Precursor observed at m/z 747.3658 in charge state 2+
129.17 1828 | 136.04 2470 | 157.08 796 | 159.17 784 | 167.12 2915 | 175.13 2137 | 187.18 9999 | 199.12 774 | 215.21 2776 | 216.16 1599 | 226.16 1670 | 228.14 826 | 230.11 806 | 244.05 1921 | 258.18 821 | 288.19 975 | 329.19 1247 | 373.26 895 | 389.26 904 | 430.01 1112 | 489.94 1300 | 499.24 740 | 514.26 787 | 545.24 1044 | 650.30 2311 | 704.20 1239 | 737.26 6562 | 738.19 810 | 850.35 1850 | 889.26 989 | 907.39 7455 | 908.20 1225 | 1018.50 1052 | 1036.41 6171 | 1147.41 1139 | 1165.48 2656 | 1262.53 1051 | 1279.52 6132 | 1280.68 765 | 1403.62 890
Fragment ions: 175.13 = y1, 288.19 = y2, 389.26 = y3, 650.30 = y5, 737.26 = y6, 850.35 = y7, 907.39 = y8, 1036.41 = y9, 1165.48 = y10, 1279.52 = y11, 215.21 = b2, 329.19 = b3, 157.08 = y1-H2O, 1018.50 = y9-H2O, 1147.41 = y10-H2O, 1262.53 = y11-NH3, 187.18 = a2, 738.19 = y6 13C, 908.20 = y8 13C, 1280.68 = y11 13C
Putative peptide: TINEEGISC(cam)TTLR [confident, 99%]
Calculated monoisotopic mass: 1492.7192 Da; Precursor error: -1.4 ppm; Bond coverage: 10 of 12; Neutral mass: 1492.717 Da

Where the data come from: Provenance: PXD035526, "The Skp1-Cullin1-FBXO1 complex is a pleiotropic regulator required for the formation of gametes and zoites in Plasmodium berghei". In terms of species, the sample is from Plasmodium berghei anka. Recorded for this sample: strain: ANKA; extract: anti-HA co-immunoprecipitation. Fragments were measured at unit resolution, so match them within 0.5 m/z.